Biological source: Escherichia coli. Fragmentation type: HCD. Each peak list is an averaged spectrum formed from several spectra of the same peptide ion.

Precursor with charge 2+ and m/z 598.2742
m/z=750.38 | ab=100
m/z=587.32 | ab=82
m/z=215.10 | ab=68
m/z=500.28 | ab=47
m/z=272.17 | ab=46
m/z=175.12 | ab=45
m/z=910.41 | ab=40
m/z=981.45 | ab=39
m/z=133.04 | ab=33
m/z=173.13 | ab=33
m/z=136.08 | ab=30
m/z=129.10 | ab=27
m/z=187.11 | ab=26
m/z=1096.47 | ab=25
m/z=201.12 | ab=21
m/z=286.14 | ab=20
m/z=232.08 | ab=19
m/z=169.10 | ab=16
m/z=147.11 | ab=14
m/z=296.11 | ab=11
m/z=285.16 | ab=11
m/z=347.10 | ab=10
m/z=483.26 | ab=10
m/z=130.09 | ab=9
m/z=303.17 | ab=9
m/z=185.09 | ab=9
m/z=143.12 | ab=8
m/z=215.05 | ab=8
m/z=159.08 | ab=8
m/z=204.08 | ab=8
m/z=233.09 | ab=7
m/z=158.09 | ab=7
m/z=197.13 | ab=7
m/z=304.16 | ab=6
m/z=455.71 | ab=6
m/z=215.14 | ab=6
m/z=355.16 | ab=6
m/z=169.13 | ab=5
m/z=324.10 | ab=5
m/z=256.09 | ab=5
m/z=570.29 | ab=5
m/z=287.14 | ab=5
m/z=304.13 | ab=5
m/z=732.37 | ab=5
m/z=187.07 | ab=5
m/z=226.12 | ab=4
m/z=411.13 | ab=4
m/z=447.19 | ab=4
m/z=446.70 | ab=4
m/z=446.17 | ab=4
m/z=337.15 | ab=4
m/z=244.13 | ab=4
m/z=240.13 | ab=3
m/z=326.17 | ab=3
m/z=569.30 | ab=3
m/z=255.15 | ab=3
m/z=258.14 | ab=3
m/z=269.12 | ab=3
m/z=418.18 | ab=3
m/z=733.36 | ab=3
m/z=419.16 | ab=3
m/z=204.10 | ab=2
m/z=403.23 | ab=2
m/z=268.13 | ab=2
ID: VDAC[Carbamidomethyl]YSPVER
Probability: 99%
Formula: C50H78N14O18S | Calculated mass: 1194.5339 Da | Explained intensity: 75% | From protein: DNA-directed RNA polymerase subunit alpha (rpoA, P0A7Z4) | Residues: 173-182 | Species: Escherichia coli
Peak labels: 175.12 is y1, 304.16 is y2, 403.23 is y3, 500.28 is y4, 587.32 is y5, 750.38 is y6, 910.41 is y7, 455.71 is y7²⁺, 981.45 is y8, 1096.47 is y9, 215.10 is b2, 286.14 is b3, 446.17 is b4, 158.09 is y1-NH3, 287.14 is y2-NH3, 483.26 is y4-NH3, 569.30 is y5-H2O, 570.29 is y5-NH3, 285.16 is y5-H2O²⁺, 732.37 is y6-H2O, 446.70 is y7-H2O²⁺, 447.19 is y7-NH3²⁺, 268.13 is b3-H2O, 187.11 is a2, 258.14 is a3, 418.18 is a4, 159.08 is int DA-CO, 169.13 is int PV-CO, 185.09 is int SP, 187.07 is int DA, 197.13 is int PV, 204.08 is int AC[Carbamidomethyl]-CO, 232.08 is int AC[Carbamidomethyl], 296.11 is int C[Carbamidomethyl]Y-CO, 324.10 is int C[Carbamidomethyl]Y, 326.17 is int PVE, 347.10 is int DAC[Carbamidomethyl], 411.13 is int C[Carbamidomethyl]YS, 133.04 is imm C(cam), 136.08 is imm Y, 733.36 is y6-H2O iso1